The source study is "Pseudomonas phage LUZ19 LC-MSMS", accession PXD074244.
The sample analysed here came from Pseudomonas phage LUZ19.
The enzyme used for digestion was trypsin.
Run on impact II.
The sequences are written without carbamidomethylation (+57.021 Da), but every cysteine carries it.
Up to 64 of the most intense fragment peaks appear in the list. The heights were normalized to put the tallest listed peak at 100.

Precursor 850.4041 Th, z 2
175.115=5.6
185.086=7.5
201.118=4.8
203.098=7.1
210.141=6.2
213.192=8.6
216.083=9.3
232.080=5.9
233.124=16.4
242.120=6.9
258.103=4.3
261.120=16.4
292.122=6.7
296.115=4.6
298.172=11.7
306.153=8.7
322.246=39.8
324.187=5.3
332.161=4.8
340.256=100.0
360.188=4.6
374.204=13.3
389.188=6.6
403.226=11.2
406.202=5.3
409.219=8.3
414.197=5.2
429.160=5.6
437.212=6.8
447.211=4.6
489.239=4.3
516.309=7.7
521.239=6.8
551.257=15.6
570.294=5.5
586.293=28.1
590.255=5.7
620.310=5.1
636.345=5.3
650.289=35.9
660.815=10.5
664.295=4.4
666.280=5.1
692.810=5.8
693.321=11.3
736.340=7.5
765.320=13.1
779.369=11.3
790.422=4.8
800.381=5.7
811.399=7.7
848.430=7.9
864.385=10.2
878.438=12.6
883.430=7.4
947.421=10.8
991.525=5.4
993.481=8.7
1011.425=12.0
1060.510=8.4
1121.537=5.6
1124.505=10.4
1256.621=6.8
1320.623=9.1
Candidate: TTLPYLM[Oxidation]VDPM[Oxidation]SGSR
Reliability: confident
Formula: C72H118N18O25S2 | Explained intensity: 26% | Bonds covered: 7 of 14 | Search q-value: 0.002 | Taxon: Pseudomonas phage | Neutral mass: 1698.794 Da | Residues whose order the peaks leave open: T1-L3, P4-Y5, P10-M11, S12-R15
Fragment assignments: 298.172 [b3-H2O+] | 406.202 [y4+] | 489.239 [y5-CH4SO+] | 586.293 [y6-CH4SO+] | 650.289 [y6+] | 660.815 [y12-CH4SO++] | 692.810 [y12++] | 765.320 [y7+] | 864.385 [y8+] | 947.421 [y9-CH4SO+] | 1011.425 [y9+] | 1060.510 [y10-CH4SO+] | 1124.505 [y10+] | 1320.623 [y12-CH4SO+]